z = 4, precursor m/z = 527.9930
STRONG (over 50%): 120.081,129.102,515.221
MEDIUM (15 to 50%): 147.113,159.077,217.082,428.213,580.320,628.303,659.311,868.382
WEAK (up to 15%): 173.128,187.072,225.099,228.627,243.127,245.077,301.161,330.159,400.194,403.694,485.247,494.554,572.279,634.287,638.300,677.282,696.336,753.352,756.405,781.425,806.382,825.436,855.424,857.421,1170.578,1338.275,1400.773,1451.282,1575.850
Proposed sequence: RQDDIKDESSEFSSHSNK (confidence 0.99)
Error: +1.1 ppm
Matched intensity: 67%
Backbone bonds with an ion: 9 of 17
Protein: PAX3- and PAX7-binding protein 1 (PAXBP1, Q9Y5B6)
Residues: 487-504
Protein's organism: Homo sapiens
Observed mass: 2107.943 Da
Order taken from the database: R1-D3, D7-E11, H15-N17
Peaks accounted for: b4+ (515.221), y1-H2O+ (129.102), imm F (120.081), b5+ (628.303), y6+ (659.311), y1+ (147.113), internal ES (217.082), y4+ (485.247), internal DE (245.077), y5+ (572.279), y4++ (243.127), y7+ (806.382), internal SH (225.099), b3+ (400.194), y6++ (330.159), y7++ (403.694), b6+ (756.405), y12++ (677.282), y13+++ (494.554)

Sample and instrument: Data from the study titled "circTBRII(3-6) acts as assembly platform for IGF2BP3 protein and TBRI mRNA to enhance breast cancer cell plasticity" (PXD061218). Sample source (organism): Homo sapiens. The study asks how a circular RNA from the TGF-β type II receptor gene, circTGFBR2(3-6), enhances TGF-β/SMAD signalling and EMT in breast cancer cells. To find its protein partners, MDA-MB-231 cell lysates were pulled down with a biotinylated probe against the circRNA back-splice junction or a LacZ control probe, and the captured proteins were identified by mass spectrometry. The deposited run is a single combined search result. Sample conditions: strain: MDA-MB-231; material: cell lysate; extract: RNA pull-down with biotinylated antisense probe, on-bead tryptic digest. Cleavage enzyme: trypsin. Acquisition details: instrument Orbitrap Exploris 480, fragmentation HCD.